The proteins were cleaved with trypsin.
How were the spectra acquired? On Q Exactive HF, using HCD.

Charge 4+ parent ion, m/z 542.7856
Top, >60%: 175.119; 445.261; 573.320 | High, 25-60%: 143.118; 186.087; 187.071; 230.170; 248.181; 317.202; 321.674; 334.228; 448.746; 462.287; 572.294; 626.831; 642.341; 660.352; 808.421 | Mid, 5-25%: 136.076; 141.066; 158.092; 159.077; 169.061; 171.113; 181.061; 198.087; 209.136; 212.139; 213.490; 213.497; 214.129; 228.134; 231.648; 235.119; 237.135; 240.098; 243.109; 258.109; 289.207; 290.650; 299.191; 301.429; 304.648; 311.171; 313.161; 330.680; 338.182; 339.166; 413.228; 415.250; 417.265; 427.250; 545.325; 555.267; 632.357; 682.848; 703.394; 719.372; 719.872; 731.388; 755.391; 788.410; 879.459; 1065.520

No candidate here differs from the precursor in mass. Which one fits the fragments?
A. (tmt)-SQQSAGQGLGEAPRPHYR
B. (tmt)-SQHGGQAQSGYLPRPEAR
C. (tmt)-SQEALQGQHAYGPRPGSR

A
The b and y ion matches total 13 for A, 3 for B and 3 for C.

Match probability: 99%
Identified fragments: 445.261 is b2; 175.119 is y1; 573.320 is b3; 572.294 is y4; 317.202 is b1; 660.352 is b4; 230.170 is tag ion; 808.421 is y6-NH3; 642.341 is b4-H2O; 143.118 is internal GL-CO; 186.087 is internal GQ; 448.746 is y7++; 626.831 is y11++; 187.071 is internal GE; 719.872 is y13++ M+1; 545.325 is a3; 243.109 is internal GQG; 235.119 is internal PH; 169.061 is internal GE-H2O; 417.265 is a2; 136.076 is Imm-Y; 879.459 is y7-NH3; 731.388 is b5; 159.077 is internal SA; 632.357 is a4; 1065.520 is y9-NH3; 338.182 is y2; 719.372 is y13++; 427.250 is b2-H2O; 788.410 is b6; 158.092 is y1-NH3; 171.113 is internal GL; 141.066 is internal SA-H2O; 258.109 is internal GEA; 228.134 is internal GLG; 703.394 is a5; 289.207 is a1; 555.267 is y4-NH3; 413.228 is y6++; 240.098 is internal GEA-H2O